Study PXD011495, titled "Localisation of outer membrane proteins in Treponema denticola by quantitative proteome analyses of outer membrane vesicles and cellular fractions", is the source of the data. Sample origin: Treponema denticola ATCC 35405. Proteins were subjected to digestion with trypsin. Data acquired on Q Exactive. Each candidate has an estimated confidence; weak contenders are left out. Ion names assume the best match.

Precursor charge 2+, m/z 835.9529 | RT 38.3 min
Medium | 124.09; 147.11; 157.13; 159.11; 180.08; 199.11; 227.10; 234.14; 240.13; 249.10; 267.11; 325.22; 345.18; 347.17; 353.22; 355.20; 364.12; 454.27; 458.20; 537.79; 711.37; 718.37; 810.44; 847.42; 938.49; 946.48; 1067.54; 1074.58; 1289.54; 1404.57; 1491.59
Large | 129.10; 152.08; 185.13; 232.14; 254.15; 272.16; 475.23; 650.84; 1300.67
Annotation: y1 147.11, y2 234.14, y6 718.37, y7 847.42, y8 946.48, y9 1074.58, y9 2+ 537.79, y11 1300.67, y11 2+ 650.84, b2 185.13, b3 272.16, y1-H2O 129.10, y3-H2O 345.18, b3-H2O 254.15, b4-H2O 353.22, a2 157.13, internal PE-CO 199.11, internal PE 227.10, internal PEK 355.20, internal VPEK 454.27, internal PEKVEQ 711.37
Proposed peptide: IASVPEKVEQVQESK [99%]
Monoisotopic mass: 1669.8887 Da
Bonds covered: 9 of 14
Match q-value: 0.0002
From protein: LysM domain protein (TDE_2281, Q73KD7)
Location: 206-220
Species: Treponema denticola
Precursor neutral mass: 1669.891 Da
Residues the ladder does not order: I1-A2, P5-E6, Q10-E13